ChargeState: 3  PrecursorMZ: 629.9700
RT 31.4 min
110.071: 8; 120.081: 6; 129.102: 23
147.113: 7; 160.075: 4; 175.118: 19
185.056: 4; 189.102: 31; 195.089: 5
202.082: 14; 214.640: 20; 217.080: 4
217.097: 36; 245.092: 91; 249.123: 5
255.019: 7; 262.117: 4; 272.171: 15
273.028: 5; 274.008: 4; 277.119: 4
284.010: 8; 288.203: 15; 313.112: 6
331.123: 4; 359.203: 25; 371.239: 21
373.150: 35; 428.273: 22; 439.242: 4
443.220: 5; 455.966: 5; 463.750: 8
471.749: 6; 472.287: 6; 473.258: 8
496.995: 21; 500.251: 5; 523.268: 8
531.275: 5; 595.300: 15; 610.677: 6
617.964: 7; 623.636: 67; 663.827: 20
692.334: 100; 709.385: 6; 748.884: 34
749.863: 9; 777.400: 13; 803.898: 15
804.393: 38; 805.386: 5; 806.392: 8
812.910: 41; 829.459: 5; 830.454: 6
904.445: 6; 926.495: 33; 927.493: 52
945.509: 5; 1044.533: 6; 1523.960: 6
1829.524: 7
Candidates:
1. (carb)-YGQLGHEDTTSLDRPR 99%
Mods: carbamylation on the N-terminus; Molecular formula: C78H122N26O29; Precursor error: +0.6 ppm; Explained intensity: 39%; Bonds covered: 9 of 15; Organism: Homo sapiens; Observed mass: 1886.888 Da; Order taken from the database: Y1-G2, E7-D8, T9-D13
Matched peaks: 692.33 [y12^2], 927.49 [y8-H2O], 812.91 [y14^2], 804.39 [y14-NH3^2], 748.88 [y13^2], 428.27 [y3], 663.83 [y11^2], 214.64 [y3^2], 175.12 [y1], 595.30 [y10^2], 803.90 [y14-H2O^2], 272.17 [y2], 110.07 [immonium H], 473.26 [y8^2], 945.51 [y8]

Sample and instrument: The sample was taken from Homo sapiens. Cleaved with trypsin. Fragmentation by HCD.